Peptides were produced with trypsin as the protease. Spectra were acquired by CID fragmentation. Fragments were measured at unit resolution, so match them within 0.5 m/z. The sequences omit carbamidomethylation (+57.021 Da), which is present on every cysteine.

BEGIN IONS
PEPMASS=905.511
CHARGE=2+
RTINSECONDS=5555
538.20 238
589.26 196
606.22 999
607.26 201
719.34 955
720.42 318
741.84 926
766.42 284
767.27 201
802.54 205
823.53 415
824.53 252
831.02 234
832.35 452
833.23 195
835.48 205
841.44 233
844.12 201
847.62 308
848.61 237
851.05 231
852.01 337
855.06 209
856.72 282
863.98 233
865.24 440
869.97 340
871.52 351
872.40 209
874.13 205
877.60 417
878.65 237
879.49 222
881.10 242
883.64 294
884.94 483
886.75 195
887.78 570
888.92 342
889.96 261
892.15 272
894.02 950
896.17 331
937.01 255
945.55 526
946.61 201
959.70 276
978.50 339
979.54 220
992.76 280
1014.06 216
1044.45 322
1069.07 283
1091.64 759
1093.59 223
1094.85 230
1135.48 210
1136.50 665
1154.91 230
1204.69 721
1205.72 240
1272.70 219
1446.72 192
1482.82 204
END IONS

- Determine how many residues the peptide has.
  Residues: 16.

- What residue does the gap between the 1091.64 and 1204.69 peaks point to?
  The gap amounts to 113.05; the matching residue is leucine or isoleucine (L/I) at residue mass 113.08.

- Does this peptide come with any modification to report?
  None to report.

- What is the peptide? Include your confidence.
  LDVPIDLVLLLNQCGK [confident]

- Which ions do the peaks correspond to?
  538.20  b5
589.26  y5-NH3
606.22  y5
607.26  y5 isotope
719.34  y6
720.42  y6 isotope
741.84  y13++
766.42  b7
832.35  y7
833.23  y7 isotope
896.17  precursor-H2O++
945.55  y8
946.61  y8 isotope
978.50  b9
979.54  b9 isotope
1044.45  y9
1091.64  b10
1204.69  b11
1205.72  b11 isotope
1272.70  y11
1446.72  b13
1482.82  y13